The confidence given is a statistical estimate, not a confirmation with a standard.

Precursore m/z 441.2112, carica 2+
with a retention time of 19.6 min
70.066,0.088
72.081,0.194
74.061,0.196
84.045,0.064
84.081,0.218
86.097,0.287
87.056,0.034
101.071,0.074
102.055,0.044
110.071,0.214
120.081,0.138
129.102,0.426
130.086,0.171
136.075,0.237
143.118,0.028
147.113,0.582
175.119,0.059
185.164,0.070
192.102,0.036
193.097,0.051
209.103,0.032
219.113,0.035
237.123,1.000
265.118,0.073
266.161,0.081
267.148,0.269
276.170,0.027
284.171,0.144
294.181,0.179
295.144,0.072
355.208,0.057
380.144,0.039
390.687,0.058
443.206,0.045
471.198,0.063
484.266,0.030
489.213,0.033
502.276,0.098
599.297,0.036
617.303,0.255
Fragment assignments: 237.12 is a2 | 147.11 is y1 | 129.10 is y1-H2O | 617.30 is y5 | 136.08 is imm Y | 84.08 is imm K-NH3 | 110.07 is imm H | 74.06 is a1 | 130.09 is y1-NH3 | 284.17 is y2 | 120.08 is imm F | 502.28 is y4 | 266.16 is y2-H2O | 265.12 is b2 | 471.20 is internal-DFAH | 390.69 is y6(2+) | 355.21 is y3 | 380.14 is b3 | 599.30 is y5-H2O | 219.11 is internal-FA | 209.10 is internal-AH | 484.27 is y4-H2O
Possible identities:
#1 TYDFAHK [0.99]
Modified residues: none; Molecular formula: C41H56N10O12; Mass error: -0.1 ppm; Species: Nasonia vitripennis; Precursor neutral mass: 880.408 Da; Residues the ladder does not order: none

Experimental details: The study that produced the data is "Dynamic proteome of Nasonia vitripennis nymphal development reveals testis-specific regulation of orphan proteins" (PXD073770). Material from Nasonia vitripennis was analysed. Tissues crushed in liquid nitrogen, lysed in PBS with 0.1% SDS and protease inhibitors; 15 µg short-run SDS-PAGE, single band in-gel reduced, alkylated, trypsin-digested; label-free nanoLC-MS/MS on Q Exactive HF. Digest: trypsin. Recorded on Q Exactive HF.